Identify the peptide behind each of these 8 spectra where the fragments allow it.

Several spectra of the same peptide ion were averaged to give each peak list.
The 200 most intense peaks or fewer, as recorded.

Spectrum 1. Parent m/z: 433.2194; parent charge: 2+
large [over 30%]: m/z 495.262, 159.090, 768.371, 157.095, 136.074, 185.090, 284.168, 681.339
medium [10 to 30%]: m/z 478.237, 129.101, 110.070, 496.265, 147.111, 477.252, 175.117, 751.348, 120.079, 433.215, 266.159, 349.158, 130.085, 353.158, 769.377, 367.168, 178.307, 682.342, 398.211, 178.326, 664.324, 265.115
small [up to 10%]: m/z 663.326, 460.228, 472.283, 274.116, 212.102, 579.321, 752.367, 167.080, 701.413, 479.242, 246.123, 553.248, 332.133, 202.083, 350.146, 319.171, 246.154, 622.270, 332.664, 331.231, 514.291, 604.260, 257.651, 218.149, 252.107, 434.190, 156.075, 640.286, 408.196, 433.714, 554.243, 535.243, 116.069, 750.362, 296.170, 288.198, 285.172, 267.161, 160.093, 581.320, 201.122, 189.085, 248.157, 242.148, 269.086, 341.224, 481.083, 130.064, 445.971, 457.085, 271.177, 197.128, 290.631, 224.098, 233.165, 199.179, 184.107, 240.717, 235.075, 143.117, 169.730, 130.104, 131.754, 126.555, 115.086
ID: PSWPNHK, probability 99%
Formula: C40H56N12O10
Backbone bonds with an ion: 6 of 6
Source protein: Aspartate aminotransferase (aspC, P00509)
Stretches of unproven order: none
Identified fragments:
110.070 → imm(H)
129.101 → y1-H2O
130.085 → y1-NH3
130.104 → y1-H2O 13C
147.111 → y1
157.095 → a2
159.090 → imm(W)
160.093 → imm(W) 13C
167.080 → b2-H2O
184.107 → int PN-CO
185.090 → b2
212.102 → int PN
246.123 → int SW-CO
252.107 → int NH
266.159 → y2-H2O
267.161 → y2-H2O 13C
274.116 → int SW
284.168 → y2
285.172 → y2 13C
349.158 → int PNH
353.158 → b3-H2O
398.211 → y3
433.215 → precursor++
433.714 → precursor++ 13C
477.252 → y4-H2O
478.237 → y4-NH3
479.242 → y4-NH3 13C
495.262 → y4
496.265 → y4 13C
535.243 → int WPNH
681.339 → y5
682.342 → y5 13C
750.362 → y6-H2O
751.348 → y6-NH3
768.371 → y6
769.377 → y6 13C

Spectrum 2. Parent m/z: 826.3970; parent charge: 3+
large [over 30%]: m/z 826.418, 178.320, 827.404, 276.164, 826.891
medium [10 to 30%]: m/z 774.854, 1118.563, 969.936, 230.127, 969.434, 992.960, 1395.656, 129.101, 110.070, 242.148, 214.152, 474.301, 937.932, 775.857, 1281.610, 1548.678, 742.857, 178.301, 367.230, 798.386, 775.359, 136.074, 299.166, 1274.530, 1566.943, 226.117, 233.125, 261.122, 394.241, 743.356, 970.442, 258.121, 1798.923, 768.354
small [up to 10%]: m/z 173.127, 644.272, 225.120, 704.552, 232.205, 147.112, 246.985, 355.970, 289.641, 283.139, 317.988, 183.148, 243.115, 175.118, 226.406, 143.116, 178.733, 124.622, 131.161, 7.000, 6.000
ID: QLGLQPYEPISQAM(+15.99)HEFTDTR, probability 90%
Formula: C108H165N29O36S
Backbone bonds with an ion: 7 of 20
Source protein: Octanoyltransferase (lipB, P60720)
Stretches of unproven order: Q1-L2, L4-Q5, P6-E8, P9-H15, E16-D19
Identified fragments:
110.070 → imm(H)
136.074 → imm(Y)
175.118 → y1
214.152 → a2
225.120 → b2-NH3
242.148 → b2
276.164 → y2
299.166 → b3
394.241 → b4-H2O
742.857 → y13-CH4SO++
743.356 → y13-CH4SO++ 13C
768.354 → y6
774.854 → y13++
775.359 → y13++ 13C
775.857 → y13++ 13C2
969.434 → y16++
969.936 → y16++ 13C
970.442 → y16++ 13C2
1548.678 → y13

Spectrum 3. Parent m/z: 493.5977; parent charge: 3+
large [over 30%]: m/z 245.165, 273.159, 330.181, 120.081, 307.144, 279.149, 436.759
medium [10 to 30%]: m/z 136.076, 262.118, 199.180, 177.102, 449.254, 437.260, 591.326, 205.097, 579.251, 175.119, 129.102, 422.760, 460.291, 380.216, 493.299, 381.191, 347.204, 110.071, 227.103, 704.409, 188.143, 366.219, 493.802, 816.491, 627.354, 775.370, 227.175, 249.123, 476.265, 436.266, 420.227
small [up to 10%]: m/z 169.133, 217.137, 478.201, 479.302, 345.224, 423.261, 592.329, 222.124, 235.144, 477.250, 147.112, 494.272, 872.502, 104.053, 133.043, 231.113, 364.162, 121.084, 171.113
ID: Q(-17.03)THQTPVIMLTAR, probability 99%
Formula: C64H107N19O19S
Backbone bonds with an ion: 7 of 12
Source protein: Transcriptional regulatory protein CpxR (cpxR, P0AE88)
Stretches of unproven order: Q1-Q4, P6-V7, T11-A12
Identified fragments:
104.053 → imm(M)
110.071 → imm(H)
175.119 → y1
347.204 → y3
460.291 → y4
478.201 → b4
579.251 → b5
591.326 → y5
592.329 → y5 13C
704.409 → y6
775.370 → b7

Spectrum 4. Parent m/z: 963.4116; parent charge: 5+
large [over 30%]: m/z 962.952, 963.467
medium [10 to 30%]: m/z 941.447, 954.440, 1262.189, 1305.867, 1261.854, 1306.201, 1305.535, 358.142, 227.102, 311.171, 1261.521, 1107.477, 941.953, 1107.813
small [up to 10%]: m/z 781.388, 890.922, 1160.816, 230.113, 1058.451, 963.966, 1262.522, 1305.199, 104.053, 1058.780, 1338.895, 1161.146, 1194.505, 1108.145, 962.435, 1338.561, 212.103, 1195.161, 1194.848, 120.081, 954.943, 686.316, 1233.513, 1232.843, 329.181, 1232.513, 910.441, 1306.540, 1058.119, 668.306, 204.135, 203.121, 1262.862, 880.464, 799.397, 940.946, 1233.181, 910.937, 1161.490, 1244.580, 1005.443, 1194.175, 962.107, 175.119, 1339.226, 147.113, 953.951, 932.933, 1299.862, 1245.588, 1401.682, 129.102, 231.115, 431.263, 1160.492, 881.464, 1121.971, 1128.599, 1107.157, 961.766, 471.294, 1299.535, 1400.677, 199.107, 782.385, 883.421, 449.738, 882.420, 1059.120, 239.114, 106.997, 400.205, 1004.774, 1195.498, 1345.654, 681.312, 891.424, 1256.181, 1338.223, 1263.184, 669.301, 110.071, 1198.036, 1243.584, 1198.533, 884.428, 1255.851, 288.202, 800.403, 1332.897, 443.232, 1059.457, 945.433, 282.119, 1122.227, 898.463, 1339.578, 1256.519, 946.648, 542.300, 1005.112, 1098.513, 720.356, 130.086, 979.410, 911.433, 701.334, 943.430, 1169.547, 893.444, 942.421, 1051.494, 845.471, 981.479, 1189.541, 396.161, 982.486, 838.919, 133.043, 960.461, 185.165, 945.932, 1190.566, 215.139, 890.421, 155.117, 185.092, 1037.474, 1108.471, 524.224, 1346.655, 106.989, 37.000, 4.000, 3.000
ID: QTVPEMIVMSDTC(+57.02)FC(+57.02)EYTSHGHC(+57.02)GVLC(+57.02)EHGVDN(+0.98)DATLEN(+0.98)LGK, probability 60%; alternatively something unlisted, probability 40%
Identified fragments:
104.053 → imm(M)
110.071 → imm(H)
120.081 → imm(F)
129.102 → y1-H2O
130.086 → y1-NH3
133.043 → imm(C(cam))
147.113 → y1
204.135 → y2
212.103 → b2-H2O
230.113 → b2
282.119 → int SHG
311.171 → b3-H2O
329.181 → b3
358.142 → int PEM
668.306 → b6-H2O
669.301 → b6-H2O 13C
686.316 → b6
701.334 → int PEMIVM
781.388 → b7-H2O
782.385 → b7-H2O 13C
799.397 → b7
800.403 → b7 13C
880.464 → b8-H2O
881.464 → b8-H2O 13C
898.463 → b8

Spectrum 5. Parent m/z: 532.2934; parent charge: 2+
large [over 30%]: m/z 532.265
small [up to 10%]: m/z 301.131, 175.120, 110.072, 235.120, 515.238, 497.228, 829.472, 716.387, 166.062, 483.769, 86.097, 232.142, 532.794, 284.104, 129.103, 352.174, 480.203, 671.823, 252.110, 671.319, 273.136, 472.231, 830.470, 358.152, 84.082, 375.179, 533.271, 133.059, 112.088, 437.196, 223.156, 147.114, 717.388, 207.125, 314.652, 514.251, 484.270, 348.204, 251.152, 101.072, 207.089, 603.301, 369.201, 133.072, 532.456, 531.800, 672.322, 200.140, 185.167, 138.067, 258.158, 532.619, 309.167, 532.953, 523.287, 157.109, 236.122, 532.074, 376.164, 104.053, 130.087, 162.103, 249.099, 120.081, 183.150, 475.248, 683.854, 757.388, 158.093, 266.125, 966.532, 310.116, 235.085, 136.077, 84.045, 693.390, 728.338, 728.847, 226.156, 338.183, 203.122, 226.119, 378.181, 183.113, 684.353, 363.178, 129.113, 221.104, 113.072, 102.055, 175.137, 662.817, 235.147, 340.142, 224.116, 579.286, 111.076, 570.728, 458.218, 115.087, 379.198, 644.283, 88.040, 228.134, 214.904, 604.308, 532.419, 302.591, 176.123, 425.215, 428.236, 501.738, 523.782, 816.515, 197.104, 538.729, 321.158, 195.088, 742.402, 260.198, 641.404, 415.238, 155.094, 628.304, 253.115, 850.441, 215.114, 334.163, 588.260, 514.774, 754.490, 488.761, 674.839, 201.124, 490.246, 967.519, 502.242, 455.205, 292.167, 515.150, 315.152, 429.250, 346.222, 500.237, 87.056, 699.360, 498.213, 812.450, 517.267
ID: PHILQHYR, probability 99%
Formula: C49H74N16O11
Backbone bonds with an ion: 7 of 7
Source protein: DNA helicase II (uvrD, P03018)
Stretches of unproven order: none
Identified fragments:
84.045 → imm(Q-NH3)
86.097 → imm(L/I)
101.072 → imm(Q)
110.072 → imm(H)
111.076 → imm(H) 13C
112.088 → imm(R-NH3)
129.113 → imm(R)
136.077 → imm(Y)
157.109 → y1-H2O
158.093 → y1-NH3
175.120 → y1
176.123 → y1 13C
207.125 → a2
235.120 → b2
236.122 → b2 13C
321.158 → y2-NH3
338.183 → y2
348.204 → b3
415.238 → y6++
458.218 → y3-NH3
475.248 → y3
483.769 → y7++
484.270 → y7++ 13C
523.287 → precursor-H2O++
523.782 → precursor-NH3++
603.301 → y4
604.308 → y4 13C
699.360 → y5-NH3
716.387 → y5
717.388 → y5 13C
812.450 → y6-NH3
829.472 → y6
830.470 → y6 13C
966.532 → y7

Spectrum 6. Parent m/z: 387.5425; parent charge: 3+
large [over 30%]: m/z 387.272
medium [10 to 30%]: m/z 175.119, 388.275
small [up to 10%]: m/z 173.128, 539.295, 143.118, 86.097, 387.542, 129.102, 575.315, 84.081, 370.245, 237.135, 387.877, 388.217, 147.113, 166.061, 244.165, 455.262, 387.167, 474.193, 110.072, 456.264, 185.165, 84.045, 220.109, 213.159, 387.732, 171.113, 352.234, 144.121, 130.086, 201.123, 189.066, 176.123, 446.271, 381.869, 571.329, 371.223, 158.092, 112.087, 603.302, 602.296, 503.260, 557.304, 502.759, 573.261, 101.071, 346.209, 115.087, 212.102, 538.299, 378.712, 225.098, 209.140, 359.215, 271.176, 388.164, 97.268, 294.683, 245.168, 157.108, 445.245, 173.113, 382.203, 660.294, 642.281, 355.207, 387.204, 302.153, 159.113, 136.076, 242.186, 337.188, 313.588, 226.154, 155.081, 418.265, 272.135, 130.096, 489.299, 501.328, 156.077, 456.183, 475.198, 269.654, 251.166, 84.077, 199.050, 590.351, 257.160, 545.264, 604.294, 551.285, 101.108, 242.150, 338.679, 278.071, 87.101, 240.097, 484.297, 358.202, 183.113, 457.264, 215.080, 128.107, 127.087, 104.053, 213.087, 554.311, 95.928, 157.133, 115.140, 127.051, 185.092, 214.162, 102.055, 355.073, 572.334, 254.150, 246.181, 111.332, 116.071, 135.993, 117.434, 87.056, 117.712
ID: RDDSVSLGRR, probability 99%
Formula: C45H81N19O17
Backbone bonds with an ion: 6 of 9
Source protein: Bifunctional (p)ppGpp synthase/hydrolase SpoT (spoT, P0AG24)
Stretches of unproven order: D3-S4, L7-R9
Identified fragments:
86.097 → imm(L/I)
87.101 → imm(L/I) 13C
112.087 → imm(R-NH3)
157.108 → y1-H2O
158.092 → y1-NH3
175.119 → y1
176.123 → y1 13C
251.166 → y4++
272.135 → b2
294.683 → y5++
381.869 → precursor-NH3+++
382.203 → precursor-NH3+++ 13C
387.542 → precursor+++
387.877 → precursor+++ 13C
388.217 → precursor+++ 13C2
445.245 → y8++
456.183 → b4-H2O
474.193 → b4
475.198 → b4 13C
484.297 → y4-NH3
501.328 → y4
502.759 → y9++
503.260 → y9++ 13C
545.264 → a5
571.329 → y5-NH3
572.334 → y5-NH3 13C
573.261 → b5
642.281 → b6-H2O
660.294 → b6

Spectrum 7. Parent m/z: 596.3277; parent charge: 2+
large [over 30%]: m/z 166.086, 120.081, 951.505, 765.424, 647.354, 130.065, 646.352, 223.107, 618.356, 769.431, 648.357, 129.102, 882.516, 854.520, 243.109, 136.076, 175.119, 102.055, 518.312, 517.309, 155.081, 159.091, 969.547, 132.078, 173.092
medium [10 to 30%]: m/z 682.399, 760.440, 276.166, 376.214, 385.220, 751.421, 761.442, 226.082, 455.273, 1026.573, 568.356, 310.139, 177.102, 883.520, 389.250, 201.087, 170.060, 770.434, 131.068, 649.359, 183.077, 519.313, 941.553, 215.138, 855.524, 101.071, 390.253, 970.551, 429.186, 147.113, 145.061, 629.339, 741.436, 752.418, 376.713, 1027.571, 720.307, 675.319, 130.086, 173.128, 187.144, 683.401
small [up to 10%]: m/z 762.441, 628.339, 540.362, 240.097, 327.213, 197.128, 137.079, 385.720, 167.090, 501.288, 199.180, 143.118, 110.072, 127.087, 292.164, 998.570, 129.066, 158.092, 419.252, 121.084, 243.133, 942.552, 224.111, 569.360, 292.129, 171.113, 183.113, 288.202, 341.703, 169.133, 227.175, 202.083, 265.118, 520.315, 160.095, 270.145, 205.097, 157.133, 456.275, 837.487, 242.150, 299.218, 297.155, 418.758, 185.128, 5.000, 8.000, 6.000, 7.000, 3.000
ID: RAVQLNSLSGF, probability 99%
Formula: C52H86N16O16
Backbone bonds with an ion: 8 of 10
Source protein: Adenylosuccinate synthetase (purA, P0A7D4)
Stretches of unproven order: R1-V3
Identified fragments:
101.071 → imm(Q)
120.081 → imm(F)
121.084 → imm(F) 13C
166.086 → y1
167.090 → y1 13C
205.097 → y2-H2O
223.107 → y2
224.111 → y2 13C
276.166 → b5-NH3++
292.129 → y3-H2O
299.218 → a3
310.139 → y3
327.213 → b3
341.703 → b6++
376.214 → b7-H2O++
376.713 → b7-H2O++ 13C
385.220 → b7++
385.720 → b7++ 13C
455.273 → b4
456.275 → b4 13C
540.362 → a5
568.356 → b5
569.360 → b5 13C
682.399 → b6
683.401 → b6 13C
741.436 → a7
751.421 → b7-H2O
752.418 → b7-H2O 13C
769.431 → b7
770.434 → b7 13C
854.520 → a8
855.524 → a8 13C
882.516 → b8
883.520 → b8 13C
941.553 → a9
942.552 → a9 13C
969.547 → b9
970.551 → b9 13C
998.570 → a10
1026.573 → b10
1027.571 → b10 13C

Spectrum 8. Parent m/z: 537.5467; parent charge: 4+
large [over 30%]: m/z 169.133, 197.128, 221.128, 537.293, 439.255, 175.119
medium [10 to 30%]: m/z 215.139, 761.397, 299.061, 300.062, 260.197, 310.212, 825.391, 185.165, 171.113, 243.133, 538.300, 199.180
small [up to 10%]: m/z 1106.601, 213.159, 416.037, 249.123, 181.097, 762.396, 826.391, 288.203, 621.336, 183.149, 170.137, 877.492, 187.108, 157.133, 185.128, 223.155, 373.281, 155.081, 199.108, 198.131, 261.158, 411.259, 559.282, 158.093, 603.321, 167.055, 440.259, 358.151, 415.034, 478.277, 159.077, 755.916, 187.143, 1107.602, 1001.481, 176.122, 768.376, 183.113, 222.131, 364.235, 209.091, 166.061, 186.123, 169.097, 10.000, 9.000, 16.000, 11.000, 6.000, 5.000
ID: PVLEPTGPLHTQFGYHIIK, probability 90%
Formula: C102H155N25O26
Backbone bonds with an ion: 8 of 18
Source protein: Peptidyl-prolyl cis-trans isomerase C (ppiC, P0A9L5)
Stretches of unproven order: P1-V2, P5-T6, G7-H10, T11-Q12, F13-H16, I18-K19
Identified fragments:
155.081 → int GP
159.077 → int TG
169.133 → a2
170.137 → a2 13C
171.113 → int PT-CO
181.097 → int PT-H2O
185.165 → int VL-CO
187.143 → y3++
197.128 → b2
198.131 → b2 13C
199.108 → int PT
213.159 → int VL
215.139 → int LE-CO
243.133 → int LE
260.197 → y2
310.212 → b3
358.151 → int GYH
364.235 → int HII
373.281 → y3
411.259 → a4
439.255 → b4
440.259 → b4 13C
603.321 → int PTGPLH
755.916 → y13++
877.492 → y7
1106.601 → y9
1107.602 → y9 13C

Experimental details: The sample was taken from Escherichia coli. These are HCD spectra.